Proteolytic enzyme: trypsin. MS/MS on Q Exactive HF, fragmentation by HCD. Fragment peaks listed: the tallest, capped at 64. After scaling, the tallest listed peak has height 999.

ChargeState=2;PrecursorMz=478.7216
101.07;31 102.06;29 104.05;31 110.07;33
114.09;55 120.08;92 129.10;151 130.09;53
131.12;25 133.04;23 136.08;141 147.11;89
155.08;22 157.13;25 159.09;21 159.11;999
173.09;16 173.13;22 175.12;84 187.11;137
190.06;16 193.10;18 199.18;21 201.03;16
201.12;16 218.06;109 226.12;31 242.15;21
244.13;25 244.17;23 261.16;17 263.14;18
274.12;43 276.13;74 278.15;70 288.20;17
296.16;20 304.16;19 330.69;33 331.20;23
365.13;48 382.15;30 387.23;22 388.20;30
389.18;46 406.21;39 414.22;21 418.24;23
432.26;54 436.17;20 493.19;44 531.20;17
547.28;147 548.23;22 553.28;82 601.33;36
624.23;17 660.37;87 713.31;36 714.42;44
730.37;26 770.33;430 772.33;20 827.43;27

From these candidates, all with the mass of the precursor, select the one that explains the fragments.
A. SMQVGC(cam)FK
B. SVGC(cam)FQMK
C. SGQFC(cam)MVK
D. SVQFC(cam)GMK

B
Matched b and y ions: 1 for A, 8 for B, 1 for C and 4 for D.

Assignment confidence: very high, 99%
Matched peaks: a2 (159.11), y6 (770.33), y1-H2O (129.10), b2 (187.11), int(GC(cam)) (218.06), imm(F) (120.08), y1 (147.11), y4 (553.28), int(FQ) (276.13), y2 (278.15), y1-NH3 (130.09), int(GC(cam)F) (365.13), y3-NH3 (389.18), int(GC(cam)FQ) (493.19), y3 (406.21), y5 (713.31), imm(Q) (101.07), b3-H2O (226.12), imm(M) (104.05), y3-H2O (388.20), b3 (244.13), imm(C(cam)) (133.04), int(C(cam)FQ) (436.17), int(GC(cam)-CO) (190.06)